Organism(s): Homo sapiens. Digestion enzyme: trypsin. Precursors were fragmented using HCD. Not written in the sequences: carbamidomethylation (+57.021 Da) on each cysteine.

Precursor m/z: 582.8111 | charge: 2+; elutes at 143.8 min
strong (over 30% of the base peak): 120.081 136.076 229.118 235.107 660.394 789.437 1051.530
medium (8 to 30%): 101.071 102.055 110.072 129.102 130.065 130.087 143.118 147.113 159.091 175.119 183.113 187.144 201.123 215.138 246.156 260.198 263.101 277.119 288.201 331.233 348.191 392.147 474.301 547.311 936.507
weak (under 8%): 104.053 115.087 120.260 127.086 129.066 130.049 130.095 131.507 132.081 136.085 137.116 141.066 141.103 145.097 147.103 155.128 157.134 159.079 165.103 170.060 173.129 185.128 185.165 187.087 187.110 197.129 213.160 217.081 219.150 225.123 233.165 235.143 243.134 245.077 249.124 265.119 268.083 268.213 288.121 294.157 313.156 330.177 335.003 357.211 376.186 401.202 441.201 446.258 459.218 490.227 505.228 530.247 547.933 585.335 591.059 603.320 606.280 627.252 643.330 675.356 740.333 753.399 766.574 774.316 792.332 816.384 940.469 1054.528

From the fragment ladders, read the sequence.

Precursor neutral mass is 1163.608 Da (m/z 582.8111, charge state 2+).

y fragments, read from the C-terminus, starting with one water and one proton (19.018):
y1 147.113: +128.095 = K
y2 260.198: +113.085 = L/I
y3 331.233: +71.035 = A
y4 446.258: +115.025 = D
y5 547.311: +101.053 = T
y6 660.394: +113.083 = L/I
y7 789.437: +129.043 = E
y8 936.507: +147.070 = F
y9 1051.530: +115.023 = a mass that would fit D
MH+ minus the last y ion: 113.08 = L/I

b series from the N-terminal end, starting value H+ (1.007):
b2 229.118: +228.111 = perhaps D + L/I, or E + V, or M + P (order unknown)
b3 376.186: +147.068 = F
b4 505.228: +129.042 = E

From these steps alone: L[115.023]FELTDALK. Each L may be isoleucine.

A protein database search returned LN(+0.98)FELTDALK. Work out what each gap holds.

115.023: N(+0.98), 115.027 by calculation
Peptide mass: 1163.607 Da (calculated).

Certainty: firm
Fragment annotation: 102.055 [immonium E]; 120.081 [immonium F]; 129.102 [y1-H2O]; 130.087 [y1-NH3]; 147.113 [y1]; 157.134 [int AL-CO]; 185.128 [int AL]; 187.144 [int LT-CO]; 197.129 [int LT-H2O]; 201.123 [a2]; 215.138 [int LT]; 217.081 [int TD]; 225.123 [int EL-H2O]; 229.118 [b2]; 235.107 [int N(+0.98)F-CO]; 243.134 [int EL]; 249.124 [int FE-CO]; 260.198 [y2]; 263.101 [int N(+0.98)F]; 277.119 [int FE]; 288.121 [int TDA]; 331.233 [y3]; 348.191 [a3]; 376.186 [b3]; 392.147 [int N(+0.98)FE]; 401.202 [int LTDA]; 446.258 [y4]; 505.228 [b4]; 547.311 [y5]; 660.394 [y6]; 789.437 [y7]; 816.384 [b7-H2O]; 936.507 [y8]; 1051.530 [y9]